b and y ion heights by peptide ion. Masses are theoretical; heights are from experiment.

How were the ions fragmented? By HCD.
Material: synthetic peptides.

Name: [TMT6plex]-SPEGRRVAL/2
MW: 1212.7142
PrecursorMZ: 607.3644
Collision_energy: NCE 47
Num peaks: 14
132.102 8 y1
203.139 9 y2
317.202 100 b1
378.714 10 b5 2+
449.267 12 y8 2+
456.764 24 b6 2+
458.309 43 y4
506.298 13 b7 2+
541.817 20 b8 2+
543.298 53 b3
600.319 20 b4
671.431 23 y6
756.420 10 b5
897.526 23 y8

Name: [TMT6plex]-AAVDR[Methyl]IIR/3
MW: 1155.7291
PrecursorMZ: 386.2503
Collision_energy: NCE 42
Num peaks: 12
175.119 100 y1
286.206 34 y4 2+
288.203 36 y2
301.207 52 b1
343.719 2 y5 2+
372.244 82 b2
378.732 27 b5 2+
393.253 4 y6 2+
401.287 40 y3
428.772 9 y7 2+
471.313 26 b3
586.340 28 b4

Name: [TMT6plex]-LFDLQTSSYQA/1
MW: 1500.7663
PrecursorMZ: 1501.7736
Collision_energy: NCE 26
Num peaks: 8
605.350 65 b3
718.434 36 b4
846.492 81 b5
947.540 62 b6
1034.572 44 b7
1121.604 45 b8
1284.667 63 b9
1412.726 100 b10

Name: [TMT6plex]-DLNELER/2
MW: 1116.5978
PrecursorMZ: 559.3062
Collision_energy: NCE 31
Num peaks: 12
175.119 100 y1
304.162 3 y2
345.197 30 b1
417.246 39 y3
458.281 8 b2
546.288 3 y4
572.324 19 b3
660.331 6 y5
701.367 98 b4
773.415 39 y6
814.451 51 b5
943.493 74 b6

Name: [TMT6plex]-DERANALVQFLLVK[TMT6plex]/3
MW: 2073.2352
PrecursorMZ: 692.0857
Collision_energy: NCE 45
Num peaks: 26
315.674 8 b3 2+
345.197 27 b1
351.193 1 b4 2+
376.276 100 y1
408.214 25 b5 2+
443.733 49 b6 2+
474.240 7 b2
475.344 80 y2
500.275 64 b7 2+
549.809 42 b8 2+
588.428 53 y3
613.838 93 b9 2+
630.341 2 b3
687.372 23 b10 2+
701.378 2 b4
701.512 24 y4
743.914 7 b11 2+
815.421 5 b5
848.581 12 y5
865.530 2 y13 2+
886.458 9 b6
976.639 3 y6
999.542 12 b7
1098.610 10 b8
1226.669 7 b9
1373.737 2 b10

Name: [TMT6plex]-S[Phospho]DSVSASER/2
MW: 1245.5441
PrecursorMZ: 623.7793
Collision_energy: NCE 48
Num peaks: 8
175.119 100 y1
304.162 4 y2
391.194 5 y3
397.169 5 b1
462.231 8 y4
549.263 14 y5
648.331 7 y6
735.363 38 y7

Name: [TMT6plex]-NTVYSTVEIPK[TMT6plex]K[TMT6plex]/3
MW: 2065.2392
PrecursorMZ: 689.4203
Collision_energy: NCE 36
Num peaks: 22
344.213 22 b1
376.276 54 y1
415.797 80 y3 2+
445.261 27 b2
472.339 49 y4 2+
536.860 15 y5 2+
544.329 44 b3
586.394 12 y6 2+
636.918 11 y7 2+
680.434 15 y8 2+
707.393 29 b4
761.966 21 y9 2+
794.425 14 b5
830.586 100 y3
845.993 7 b11 2+
862.024 8 y11 2+
895.472 20 b6
943.670 17 y4
994.541 10 b7
1072.713 12 y5
1123.583 33 b8
1236.667 8 b9

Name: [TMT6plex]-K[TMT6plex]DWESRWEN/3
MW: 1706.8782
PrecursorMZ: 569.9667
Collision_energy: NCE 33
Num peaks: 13
133.061 9 y1
294.218 7 b1 2+
351.731 100 b2 2+
444.771 5 b3 2+
448.183 2 y3
509.292 24 b4 2+
552.808 6 b5 2+
630.859 5 b6 2+
691.316 11 y5
788.420 1 b8 2+
820.358 2 y6
1006.438 17 y7
1121.465 2 y8

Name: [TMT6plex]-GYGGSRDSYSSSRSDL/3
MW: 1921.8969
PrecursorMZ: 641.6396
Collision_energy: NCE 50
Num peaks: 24
132.102 34 y1
247.129 20 y2
287.192 84 b1
289.151 5 y5 2+
334.161 5 y3
376.183 5 y7 2+
404.219 12 b6 2+
450.255 72 b2
461.733 34 b7 2+
490.262 7 y4
505.249 30 b8 2+
507.276 90 b3
564.298 100 b4
577.294 12 y5
586.780 12 b9 2+
630.296 8 b10 2+
651.330 42 b5
664.326 19 y6
673.812 7 b11 2+
717.328 12 b12 2+
751.358 33 y7
914.421 13 y8
1001.453 22 y9
1116.480 6 y10

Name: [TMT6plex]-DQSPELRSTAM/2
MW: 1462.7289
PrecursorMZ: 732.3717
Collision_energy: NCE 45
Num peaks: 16
150.058 26 y1
221.095 16 y2
345.197 100 b1
473.256 58 b2
528.288 5 b7 2+
560.288 86 b3
565.276 9 y5
622.328 2 b9 2+
657.341 6 b4
678.360 30 y6
786.383 62 b5
807.403 3 y7
899.467 10 b6
904.456 9 y8
991.488 7 y9
1119.546 14 y10

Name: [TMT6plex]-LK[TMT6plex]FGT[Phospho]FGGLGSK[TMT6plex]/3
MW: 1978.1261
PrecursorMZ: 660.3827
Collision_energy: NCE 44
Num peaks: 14
343.254 58 b1
350.760 31 b2 2+
376.276 62 y1
424.294 19 b3 2+
452.805 29 b4 2+
463.308 33 y2
520.329 100 y3
633.413 25 y4
690.435 34 y5
700.512 14 b2
747.456 51 y6
847.581 6 b3
894.525 21 y7
904.602 3 b4

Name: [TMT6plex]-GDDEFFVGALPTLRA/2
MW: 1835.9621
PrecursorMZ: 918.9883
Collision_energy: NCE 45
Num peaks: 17
246.156 8 y2
287.192 9 b1
359.240 7 y3
402.219 36 b2
517.246 100 b3
557.341 16 y5
646.288 61 b4
670.425 9 y6
793.357 72 b5
798.483 12 y8
897.552 6 y9
940.425 50 b6
1039.493 12 b7
1044.620 5 y10
1096.515 24 b8
1167.552 12 b9
1320.731 12 y12

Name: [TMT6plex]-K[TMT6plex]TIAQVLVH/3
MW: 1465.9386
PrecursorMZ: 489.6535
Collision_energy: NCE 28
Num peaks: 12
156.077 54 y1
255.145 9 y2
368.229 1 y3
401.284 3 b3 2+
436.802 4 b4 2+
500.831 45 b5 2+
550.366 88 b6 2+
606.908 100 b7 2+
656.442 37 b8 2+
1000.656 1 b5
1099.724 1 b6
1212.808 1 b7

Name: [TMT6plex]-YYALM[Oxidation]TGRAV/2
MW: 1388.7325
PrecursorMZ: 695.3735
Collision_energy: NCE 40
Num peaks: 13
118.086 6 y1
189.123 15 y2
345.224 5 y3
393.234 76 b1
402.246 52 y4
503.294 20 y5
556.297 52 b2
601.315 5 b8 2+
627.334 100 b3
740.418 72 b4
834.450 9 y8
887.453 5 b5
997.514 8 y9